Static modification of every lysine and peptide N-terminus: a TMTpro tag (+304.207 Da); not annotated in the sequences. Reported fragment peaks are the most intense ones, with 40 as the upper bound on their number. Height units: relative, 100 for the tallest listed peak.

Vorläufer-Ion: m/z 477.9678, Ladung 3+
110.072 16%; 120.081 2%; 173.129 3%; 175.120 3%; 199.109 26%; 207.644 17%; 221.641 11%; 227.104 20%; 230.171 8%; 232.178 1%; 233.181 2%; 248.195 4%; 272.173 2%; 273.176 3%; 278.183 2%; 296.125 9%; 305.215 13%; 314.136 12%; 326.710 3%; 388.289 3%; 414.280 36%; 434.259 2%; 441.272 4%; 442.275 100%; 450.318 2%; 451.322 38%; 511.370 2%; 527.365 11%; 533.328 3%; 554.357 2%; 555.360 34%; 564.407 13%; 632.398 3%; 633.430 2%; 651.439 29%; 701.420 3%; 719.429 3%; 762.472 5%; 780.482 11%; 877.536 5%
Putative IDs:
* HLPESLK, probability 0.99
Calculated mass: 1430.8742 Da; Explained intensity: 85%; Bond coverage: 6 of 6; Observed mass: 1430.882 Da; Order not shown by the fragments: none
Annotation:
- b1, 442.275
- y1, 451.322
- a1, 414.280
- b2, 555.360
- y3, 651.439
- PE-CO internal, 199.109
- PE internal, 227.104
- immonium H, 110.072
- y2, 564.407
- whole tag, 305.215
- PES internal, 314.136
- y4, 780.482
- b1^2, 221.641
- a2, 527.365
- PES-H2O internal, 296.125
- y5, 877.536
- y4-H2O, 762.472
- b3^2, 326.710
- b2^2, 278.183
- y3-H2O, 633.430

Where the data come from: Sample: Mus musculus. Sample conditions: run type: fraction series; material: liver; fraction: 48. Protein cleavage by trypsin. MS/MS on Orbitrap Exploris 480, fragmentation by HCD.